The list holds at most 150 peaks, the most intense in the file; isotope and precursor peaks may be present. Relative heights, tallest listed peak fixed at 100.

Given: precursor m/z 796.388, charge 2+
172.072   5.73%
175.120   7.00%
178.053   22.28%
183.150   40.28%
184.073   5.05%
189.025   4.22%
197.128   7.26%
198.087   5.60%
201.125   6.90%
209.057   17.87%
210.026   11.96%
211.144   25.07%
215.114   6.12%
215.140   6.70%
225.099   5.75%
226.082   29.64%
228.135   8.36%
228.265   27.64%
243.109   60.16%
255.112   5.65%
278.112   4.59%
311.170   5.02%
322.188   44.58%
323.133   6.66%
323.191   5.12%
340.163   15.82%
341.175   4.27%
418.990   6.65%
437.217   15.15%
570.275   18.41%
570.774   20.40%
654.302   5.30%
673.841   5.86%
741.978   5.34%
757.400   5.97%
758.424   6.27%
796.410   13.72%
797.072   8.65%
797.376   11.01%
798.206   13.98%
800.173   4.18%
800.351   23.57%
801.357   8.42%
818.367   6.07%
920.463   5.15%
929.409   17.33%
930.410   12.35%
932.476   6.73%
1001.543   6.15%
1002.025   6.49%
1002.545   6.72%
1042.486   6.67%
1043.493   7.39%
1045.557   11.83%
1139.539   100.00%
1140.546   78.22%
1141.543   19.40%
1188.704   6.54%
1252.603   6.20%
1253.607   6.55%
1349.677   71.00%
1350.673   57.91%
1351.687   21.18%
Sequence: NQPLPLEFTDDFR - fairly high, 90%
Mods: none; Chemical formula: C72H106N18O23; Calculated monoisotopic mass: 1590.7678 Da; Share of listed intensity explained: 72%
Ion assignments: 175.120 [y1], 322.188 [y2], 437.217 [y3], 800.351 [y6], 929.409 [y7], 1042.486 [y8], 1139.539 [y9], 570.275 [y9++], 1252.603 [y10], 1349.677 [y11], 243.109 [b2], 340.163 [b3], 225.099 [b2-H2O], 226.082 [b2-NH3], 323.133 [b3-NH3], 215.114 [a2], 183.150 [internal PL-CO], 211.144 [internal PL], 323.191 [y2 M+1], 570.774 [y9++ M+1], 801.357 [y6 M+1], 930.410 [y7 M+1], 1043.493 [y8 M+1], 1140.546 [y9 M+1], 1141.543 [y9 M+2], 1253.607 [y10 M+1], 1350.673 [y11 M+1], 1351.687 [y11 M+2]

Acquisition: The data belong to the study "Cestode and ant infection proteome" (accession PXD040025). Material from Temnothorax nylanderi was analysed. Digest: trypsin. Instrument = Q Exactive HF; fragmentation = HCD.